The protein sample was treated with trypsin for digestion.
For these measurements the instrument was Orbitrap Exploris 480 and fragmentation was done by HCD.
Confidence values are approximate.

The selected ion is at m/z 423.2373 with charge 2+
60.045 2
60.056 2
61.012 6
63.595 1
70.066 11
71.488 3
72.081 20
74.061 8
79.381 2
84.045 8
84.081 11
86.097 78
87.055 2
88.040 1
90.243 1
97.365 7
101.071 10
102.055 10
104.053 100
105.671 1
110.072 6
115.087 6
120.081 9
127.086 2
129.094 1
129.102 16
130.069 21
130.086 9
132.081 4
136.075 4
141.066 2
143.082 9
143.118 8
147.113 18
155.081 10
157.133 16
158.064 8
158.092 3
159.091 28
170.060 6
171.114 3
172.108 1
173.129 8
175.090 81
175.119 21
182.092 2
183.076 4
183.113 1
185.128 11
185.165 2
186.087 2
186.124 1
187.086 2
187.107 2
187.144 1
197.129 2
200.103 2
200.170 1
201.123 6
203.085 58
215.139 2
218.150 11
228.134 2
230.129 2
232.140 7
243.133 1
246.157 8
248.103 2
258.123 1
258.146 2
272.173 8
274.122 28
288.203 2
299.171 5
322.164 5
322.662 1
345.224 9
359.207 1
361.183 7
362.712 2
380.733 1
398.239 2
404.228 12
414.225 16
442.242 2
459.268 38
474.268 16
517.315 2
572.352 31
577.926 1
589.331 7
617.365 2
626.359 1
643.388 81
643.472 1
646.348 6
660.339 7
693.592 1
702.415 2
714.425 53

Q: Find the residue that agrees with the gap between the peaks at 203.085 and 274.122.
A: The observed gap, 71.037, agrees with the residue mass of alanine (A), 71.037.

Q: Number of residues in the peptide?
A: Number of residues: 8.

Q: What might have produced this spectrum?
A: MAALNVAR (0.99)

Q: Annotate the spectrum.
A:
y(1)+	175.119
y(2)+	246.157
y(3)+	345.224
y(4)+	459.268
y(5)+	572.352
y(6)+	643.388
y(7)+	714.425
b(2)+	203.085
b(3)+	274.122
y(1)-NH3+	158.092
y(4)-NH3+	442.242
y(6)-NH3+	626.359
a(2)+	175.090
int AA-CO	115.087
int AA	143.082
int VA-CO	143.118
int AL-CO	157.133
int VA	171.114
int AL	185.128
int LN	228.134
int ALN	299.171
int ALNV	398.239
imm V	72.081
imm L/I	86.097
imm N	87.055
imm M	104.053